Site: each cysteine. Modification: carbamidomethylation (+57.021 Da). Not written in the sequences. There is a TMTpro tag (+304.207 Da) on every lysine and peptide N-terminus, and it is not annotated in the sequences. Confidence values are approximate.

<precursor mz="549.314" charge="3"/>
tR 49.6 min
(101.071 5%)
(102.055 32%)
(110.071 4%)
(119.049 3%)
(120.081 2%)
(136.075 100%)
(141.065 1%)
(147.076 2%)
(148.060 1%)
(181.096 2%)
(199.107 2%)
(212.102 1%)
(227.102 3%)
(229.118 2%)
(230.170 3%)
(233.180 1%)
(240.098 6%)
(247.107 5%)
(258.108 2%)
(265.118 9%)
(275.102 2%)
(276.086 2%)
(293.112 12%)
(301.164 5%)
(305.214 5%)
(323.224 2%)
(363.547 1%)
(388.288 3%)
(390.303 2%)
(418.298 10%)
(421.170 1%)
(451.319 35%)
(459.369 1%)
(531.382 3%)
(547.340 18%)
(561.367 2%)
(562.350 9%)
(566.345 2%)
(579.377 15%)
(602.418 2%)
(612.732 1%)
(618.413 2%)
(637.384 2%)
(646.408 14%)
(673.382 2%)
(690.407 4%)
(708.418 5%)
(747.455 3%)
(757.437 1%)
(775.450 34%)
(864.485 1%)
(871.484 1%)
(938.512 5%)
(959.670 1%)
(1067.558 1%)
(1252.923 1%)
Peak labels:
- y1, 451.319
- y2, 579.377
- y3, 708.418
- y4, 871.484
- b1, 418.298
- b2, 547.340
- b3, 646.408
- b4, 775.450
- b5, 938.512
- b6, 1067.558
- y2-H2O, 561.367
- y2-NH3, 562.350
- y3-H2O, 690.407
- b4-H2O, 757.437
- a1, 390.303
- a3, 618.413
- a4, 747.455
- int(EV), 229.118
- int(EQ-H2O), 240.098
- int(EQ), 258.108
- int(EY-CO), 265.118
- int(EY-H2O), 275.102
- int(EY), 293.112
- int(YEQ), 421.170
- imm Q, 101.071
- imm E, 102.055
- imm Y, 136.075
- cleaved tag, 305.214
What it could be:
1) LEVEYEQK: 99%
Share of listed intensity explained: 85%
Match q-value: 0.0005
Protein's organism: Homo sapiens
Residues whose order the peaks leave open: none

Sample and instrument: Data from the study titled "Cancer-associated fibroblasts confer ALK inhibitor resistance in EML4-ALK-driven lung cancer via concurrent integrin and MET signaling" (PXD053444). Derived from Homo sapiens. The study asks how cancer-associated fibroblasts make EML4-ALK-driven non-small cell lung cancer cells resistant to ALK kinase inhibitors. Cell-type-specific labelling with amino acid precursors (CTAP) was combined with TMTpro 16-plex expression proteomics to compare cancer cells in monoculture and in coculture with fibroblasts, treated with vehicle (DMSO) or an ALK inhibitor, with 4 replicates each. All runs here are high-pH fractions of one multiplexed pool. Recorded for this sample: run type: fraction series; extract: whole proteome (no phospho-enrichment); tmt channels: vehicle (DMSO) or ALK inhibitor (AL1), monoculture or coculture with fibroblasts, 4 replicates each; fraction: 11. Enzyme used for proteolysis: trypsin. The spectra come from Q Exactive, and fragmentation was by HCD.